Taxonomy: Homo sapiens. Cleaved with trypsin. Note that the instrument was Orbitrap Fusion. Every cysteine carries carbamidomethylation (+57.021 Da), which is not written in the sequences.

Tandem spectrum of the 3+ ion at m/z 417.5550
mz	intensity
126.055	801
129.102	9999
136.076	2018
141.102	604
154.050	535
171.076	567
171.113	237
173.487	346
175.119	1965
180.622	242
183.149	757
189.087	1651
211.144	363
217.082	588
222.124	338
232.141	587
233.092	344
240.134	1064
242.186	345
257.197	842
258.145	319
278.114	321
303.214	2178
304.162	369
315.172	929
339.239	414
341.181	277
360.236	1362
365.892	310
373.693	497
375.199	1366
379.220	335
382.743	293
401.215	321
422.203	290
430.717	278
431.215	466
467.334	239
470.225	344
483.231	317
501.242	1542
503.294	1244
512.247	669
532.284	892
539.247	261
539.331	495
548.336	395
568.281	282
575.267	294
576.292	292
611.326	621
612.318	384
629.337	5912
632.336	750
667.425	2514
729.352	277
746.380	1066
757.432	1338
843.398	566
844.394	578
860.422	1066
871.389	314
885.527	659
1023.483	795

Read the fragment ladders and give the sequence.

The precursor ion at m/z 417.5550 carries charge 3+, so its neutral mass is 1249.643 Da.

y series (read from the C-terminus; start 19.018, water plus a proton):
y1 175.119: +156.101 = R
y2 304.162: +129.043 = E
y3 375.199: +71.037 = A
y4 503.294: +128.095 = K
y5 632.336: +129.042 = E
y6 746.380: +114.044 = N
y7 860.422: +114.042 = N
y8 1023.483: +163.061 = Y
End of the y ladder to MH+: 227.17 = tentatively K + V, order unknown

From these steps alone: [227.17 Da]YNNEKAER.

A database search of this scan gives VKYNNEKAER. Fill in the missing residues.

The gap of 227.17 is VK, calculated 227.163.
The peptide's calculated mass is 1249.641 Da.

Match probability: 0.99
Marked peaks: 136.076 = Y immonium; 175.119 = y1; 375.199 = y3; 503.294 = y4; 746.380 = y6; 860.422 = y7; 1023.483 = y8; 632.336 = y5; 512.247 = y8++; 844.394 = y7-NH3 M+1; 843.398 = y7-NH3; 373.693 = y6++; 304.162 = y2; 211.144 = b2-NH3; 576.292 = y9++; 422.203 = y7-NH3++; 430.717 = y7++; 729.352 = y6-NH3